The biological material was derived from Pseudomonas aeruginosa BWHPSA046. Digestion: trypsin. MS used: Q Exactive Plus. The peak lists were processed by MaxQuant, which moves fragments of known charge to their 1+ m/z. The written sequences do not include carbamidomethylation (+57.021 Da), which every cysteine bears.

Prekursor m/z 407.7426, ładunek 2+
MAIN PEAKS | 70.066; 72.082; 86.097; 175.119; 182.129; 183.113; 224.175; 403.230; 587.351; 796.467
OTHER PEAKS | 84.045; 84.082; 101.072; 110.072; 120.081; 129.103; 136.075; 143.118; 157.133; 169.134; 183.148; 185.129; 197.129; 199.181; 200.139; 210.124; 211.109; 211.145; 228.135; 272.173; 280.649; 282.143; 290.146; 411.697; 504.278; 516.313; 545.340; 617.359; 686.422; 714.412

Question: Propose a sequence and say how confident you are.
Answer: QVALLDR - 99%

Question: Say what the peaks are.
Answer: 72.082 [imm. V] | 84.045 [imm. Q-NH3] | 86.097 [imm. L/I] | 101.072 [a1] | 157.133 [AL-CO internal] | 175.119 [y1] | 185.129 [AL internal] | 200.139 [a2] | 210.124 [b2-H2O] | 211.109 [b2-NH3] | 228.135 [b2] | 282.143 [b3-NH3] | 290.146 [y2] | 403.230 [y3] | 516.313 [y4] | 587.351 [y5] | 686.422 [y6]

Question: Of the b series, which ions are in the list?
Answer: b2.

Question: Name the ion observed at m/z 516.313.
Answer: m/z 516.313 is labelled y4, which refers to the last 4 residues (LLDR), charge 1+.

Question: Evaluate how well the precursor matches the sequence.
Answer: That is an error of -0.3 ppm, since the calculated m/z is 407.7427.

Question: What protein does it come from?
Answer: Putative quercetin 2,3-dioxygenase PA2418 (PA2418, Q9I163), residues 223 to 229.